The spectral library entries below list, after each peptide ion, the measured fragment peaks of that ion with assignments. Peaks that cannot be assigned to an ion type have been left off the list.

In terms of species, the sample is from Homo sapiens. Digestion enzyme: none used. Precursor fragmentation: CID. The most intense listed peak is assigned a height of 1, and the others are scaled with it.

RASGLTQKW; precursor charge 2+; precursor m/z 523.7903
205.094 0.05 "y1"
230.111 0.04 "internal TQ"
257.160 0.03 "internal QK"
316.168 0.04 "y2-NH3"
333.192 0.19 "y2"
358.207 0.04 "internal TQK"
372.197 0.03 "b4"
412.738 0.05 "b8-H2O++"
421.746 0.05 "b8++"
443.238 0.04 "y3-H2O"
485.282 0.33 "b5"
514.786 0.34 "parent-H2O++"
515.280 0.43 "parent-NH3++"
562.296 0.04 "y4"
568.320 0.06 "b6-H2O"
586.330 0.37 "b6"
686.389 0.04 "a7"
696.373 0.05 "b7-H2O"
714.389 1.00 "b7"
732.403 0.03 "y6"
842.484 0.38 "b8"
Confidence: confident, 99%

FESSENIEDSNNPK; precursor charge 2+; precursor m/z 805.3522
244.163 0.08 "y2"
249.120 0.06 "a2"
277.118 0.15 "b2"
341.178 0.07 "y3-NH3"
346.137 0.06 "b3-H2O"
358.207 0.11 "y3"
364.152 0.14 "b3"
433.168 0.07 "b4-H2O"
472.249 0.09 "y4"
559.283 0.81 "y5"
562.209 0.09 "b5-H2O"
580.220 0.12 "b5"
658.292 0.14 "y12-H2O++"
658.781 0.14 "y12-NH3++"
667.296 0.42 "y12++"
674.311 0.81 "y6"
676.252 0.06 "b6-H2O"
677.240 0.18 "b6-NH3"
694.263 0.11 "b6"
731.811 0.04 "y13++"
785.343 0.54 "y7-H2O"
786.335 0.27 "y7-NH3"
790.331 0.32 "b7-NH3"
796.350 0.27 "parent-H2O++"
916.439 0.56 "y8"
918.379 0.06 "b8-H2O"
919.367 0.09 "b8-NH3"
936.390 0.17 "b8"
1013.451 0.06 "y9-NH3"
1030.479 1.00 "y9"
1051.420 0.16 "b9"
1159.517 0.27 "y10"
1246.555 0.24 "y11"
1252.502 0.07 "b11"
1315.583 0.06 "y12-H2O"
1333.581 0.52 "y12"
1348.527 0.06 "b12-H2O"
1349.510 0.12 "b12-NH3"
1366.530 0.20 "b12"
Confidence: confident, 99%

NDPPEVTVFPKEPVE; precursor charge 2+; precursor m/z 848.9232
344.180 0.04 "y3"
473.222 0.02 "y4"
502.262 0.06 "internal FPKE"
551.318 0.02 "internal PKEPV"
601.313 0.05 "y5"
652.290 0.09 "b6"
698.374 0.33 "y6"
734.390 1.00 "y13++"
753.338 0.03 "b7"
775.398 0.07 "b14++"
834.395 0.03 "b8-H2O"
835.377 0.03 "b8-NH3"
944.497 0.04 "y8"
981.470 0.03 "b9-H2O"
982.451 0.05 "b9-NH3"
999.476 0.14 "b9"
1045.559 0.10 "y9"
1144.620 0.03 "y10"
1353.665 0.06 "b12"
1370.737 0.03 "y12"
Confidence: confident, 99%

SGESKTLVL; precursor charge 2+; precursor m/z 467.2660
145.061 0.02 "b2"
231.170 0.12 "y2"
274.103 0.08 "b3"
314.210 0.03 "internal TLV"
361.138 0.05 "b4"
392.713 0.16 "b8-H2O++"
395.243 0.06 "y7++"
401.719 0.43 "b8++"
458.257 0.32 "parent-H2O++"
489.229 0.08 "b5"
573.393 0.07 "y5"
660.429 0.17 "y6"
703.361 0.29 "b7"
784.419 0.04 "b8-H2O"
789.473 0.07 "y7"
802.431 1.00 "b8"
Confidence: confident, 99%

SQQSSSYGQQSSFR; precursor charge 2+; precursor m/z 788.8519
344.154 0.11 "b3"
409.217 0.15 "y3"
496.247 0.56 "y4"
624.308 0.40 "y5"
672.294 0.28 "y12-H2O++"
681.305 0.59 "y12++"
752.360 0.13 "y6"
768.308 0.21 "b7"
780.349 0.56 "parent-NH3++"
809.389 1.00 "y7"
972.455 0.59 "y8"
1059.478 0.57 "y9"
1081.444 0.21 "b10"
1146.513 0.32 "y10"
1233.551 0.32 "y11"
Confidence: confident, 99%

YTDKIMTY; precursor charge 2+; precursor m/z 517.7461
237.124 0.20 "a2"
265.119 0.26 "b2"
283.128 0.42 "y2"
414.166 0.13 "y3"
418.204 0.06 "b7-H2O++"
427.206 0.12 "b7++"
508.239 0.10 "b4"
508.742 1.00 "parent-H2O++"
621.324 0.16 "b5"
752.364 0.49 "b6"
770.375 0.71 "y6"
835.402 0.10 "b7-H2O"
853.412 0.58 "b7"
Confidence: confident, 99%